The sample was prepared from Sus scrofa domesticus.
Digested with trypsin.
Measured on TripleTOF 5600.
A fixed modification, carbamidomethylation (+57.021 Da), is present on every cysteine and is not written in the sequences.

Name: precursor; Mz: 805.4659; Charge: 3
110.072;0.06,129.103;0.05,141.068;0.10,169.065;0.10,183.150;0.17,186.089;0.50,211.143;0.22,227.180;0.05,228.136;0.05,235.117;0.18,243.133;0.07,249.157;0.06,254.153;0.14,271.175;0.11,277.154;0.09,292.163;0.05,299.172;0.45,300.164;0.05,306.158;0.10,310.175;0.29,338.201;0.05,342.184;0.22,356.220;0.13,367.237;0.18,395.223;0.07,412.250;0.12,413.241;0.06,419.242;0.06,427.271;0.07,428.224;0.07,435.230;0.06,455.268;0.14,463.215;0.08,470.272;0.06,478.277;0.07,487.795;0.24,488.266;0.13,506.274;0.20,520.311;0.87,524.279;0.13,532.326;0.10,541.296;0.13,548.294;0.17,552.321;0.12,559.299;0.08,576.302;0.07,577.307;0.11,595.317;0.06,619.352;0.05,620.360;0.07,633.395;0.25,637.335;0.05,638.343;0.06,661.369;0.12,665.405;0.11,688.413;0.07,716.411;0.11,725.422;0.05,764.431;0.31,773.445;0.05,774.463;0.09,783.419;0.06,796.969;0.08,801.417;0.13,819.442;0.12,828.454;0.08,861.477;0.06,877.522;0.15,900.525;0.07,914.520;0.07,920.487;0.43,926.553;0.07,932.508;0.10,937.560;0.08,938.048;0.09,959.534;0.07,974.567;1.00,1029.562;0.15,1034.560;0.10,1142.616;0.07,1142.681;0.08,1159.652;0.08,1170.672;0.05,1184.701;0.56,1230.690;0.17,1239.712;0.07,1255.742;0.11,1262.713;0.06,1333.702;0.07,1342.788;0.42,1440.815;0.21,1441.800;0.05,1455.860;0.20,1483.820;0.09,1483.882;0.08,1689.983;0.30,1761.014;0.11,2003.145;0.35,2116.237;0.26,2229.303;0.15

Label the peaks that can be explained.
y8	974.567
y4	520.311
y10	1184.701
b2	186.089
b3	299.172
y12	1342.788
y18	2003.145
y6	764.431
y15	1689.983
y2	310.175
y19	2116.237
y5	633.395
y8^2+	487.795
internal PIM	342.184
internal PL	211.143
b14	1440.815
y13	1455.860
internal PHLSA	506.274
internal PL-28	183.150
b12	1230.690
y20	2229.303
y7	877.522
internal LPIM	455.268
b5	541.296
b5-17	524.279
internal LLE	356.220
b4	412.250
internal PLPIM	552.321
a3	271.175
y16	1761.014
internal PLPIML	665.405
y11	1255.742
internal APH	306.158
internal IY	277.154
y17^2+	937.560
y14^2+	796.969
b11	1159.652
b4-17	395.223
b11-17	1142.616
internal LE	243.133
b9	959.534
internal IAPH	419.242
H immonium	110.072
internal IY-28	249.157
b7	725.422
y1-18	129.103
internal NL	228.136
y2-18	292.163

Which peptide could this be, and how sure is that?
#1 ANLLEIAPHLSAPLPIMLPIYK [99%]

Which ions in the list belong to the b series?
b2, b3, b4, b5, b7, b9, b11, b12 and b14.